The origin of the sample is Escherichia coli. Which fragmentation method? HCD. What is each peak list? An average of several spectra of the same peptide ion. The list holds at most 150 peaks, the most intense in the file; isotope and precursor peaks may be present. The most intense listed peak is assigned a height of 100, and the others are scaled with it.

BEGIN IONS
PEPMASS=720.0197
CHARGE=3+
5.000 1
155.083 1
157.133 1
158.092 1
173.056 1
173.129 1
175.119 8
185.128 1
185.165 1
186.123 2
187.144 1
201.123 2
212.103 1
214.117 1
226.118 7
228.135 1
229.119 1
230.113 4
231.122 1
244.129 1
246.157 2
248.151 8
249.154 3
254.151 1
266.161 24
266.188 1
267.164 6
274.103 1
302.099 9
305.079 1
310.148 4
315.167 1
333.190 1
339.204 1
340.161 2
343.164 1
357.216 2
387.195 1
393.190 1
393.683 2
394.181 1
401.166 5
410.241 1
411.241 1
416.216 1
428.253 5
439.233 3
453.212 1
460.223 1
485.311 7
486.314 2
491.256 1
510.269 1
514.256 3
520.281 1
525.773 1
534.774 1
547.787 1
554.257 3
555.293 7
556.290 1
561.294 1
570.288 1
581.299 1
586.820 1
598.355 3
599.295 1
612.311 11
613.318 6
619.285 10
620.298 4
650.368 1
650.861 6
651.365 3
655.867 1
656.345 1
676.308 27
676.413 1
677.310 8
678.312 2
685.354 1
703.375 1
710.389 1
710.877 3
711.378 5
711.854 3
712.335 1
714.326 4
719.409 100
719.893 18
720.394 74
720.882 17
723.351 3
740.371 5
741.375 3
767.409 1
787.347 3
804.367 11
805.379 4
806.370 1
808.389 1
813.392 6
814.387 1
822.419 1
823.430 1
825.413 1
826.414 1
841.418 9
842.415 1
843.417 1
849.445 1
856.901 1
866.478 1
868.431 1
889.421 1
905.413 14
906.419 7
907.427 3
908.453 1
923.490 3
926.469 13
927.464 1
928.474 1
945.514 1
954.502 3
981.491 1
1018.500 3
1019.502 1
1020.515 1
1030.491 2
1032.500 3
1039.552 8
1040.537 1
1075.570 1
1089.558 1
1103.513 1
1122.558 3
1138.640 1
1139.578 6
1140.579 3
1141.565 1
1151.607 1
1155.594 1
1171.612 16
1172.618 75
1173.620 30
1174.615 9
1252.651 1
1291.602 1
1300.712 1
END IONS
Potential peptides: {"IDKAPQN(deam)VDSALTQGPEM(ox)AR": "99%"}
Intensity explained: 25%
Annotated peaks: 175.119 (y1) | 246.157 (y2) | 393.190 (y3) | 619.285 (y5) | 310.148 (y5^2+) | 676.308 (y6) | 804.367 (y7) | 905.413 (y8) | 453.212 (y8^2+) | 1018.500 (y9) | 1089.558 (y10) | 1291.602 (y12) | 229.119 (b2) | 357.216 (b3) | 428.253 (b4) | 158.092 (y1-NH3) | 555.293 (y5-CH4SO) | 612.311 (y6-CH4SO) | 740.371 (y7-CH4SO) | 787.347 (y7-NH3) | 393.683 (y7-H2O^2+) | 841.418 (y8-CH4SO) | 954.502 (y9-CH4SO) | 808.389 (y15-H2O^2+) | 856.901 (y16-H2O^2+) | 339.204 (b3-H2O) | 410.241 (b4-H2O) | 254.151 (b5-H2O^2+) | 849.445 (b8-H2O) | 1122.558 (b11-H2O) | 201.123 (a2) | 274.103 (int(DSA)) | 315.167 (int(DKA)) | 343.164 (int(QN(deam)V)) | 394.181 (y7-H2O^2+ isotope) | 556.290 (y5-CH4SO isotope) | 613.318 (y6-CH4SO isotope) | 620.298 (y5 isotope) | 677.310 (y6 isotope) | 678.312 (y6 2nd isotope) | 741.375 (y7-CH4SO isotope) | 805.379 (y7 isotope) | 806.370 (y7 2nd isotope) | 842.415 (y8-CH4SO isotope) | 843.417 (y8-CH4SO 2nd isotope) | 906.419 (y8 isotope) | 907.427 (y8 2nd isotope) | 1019.502 (y9 isotope) | 1020.515 (y9 2nd isotope)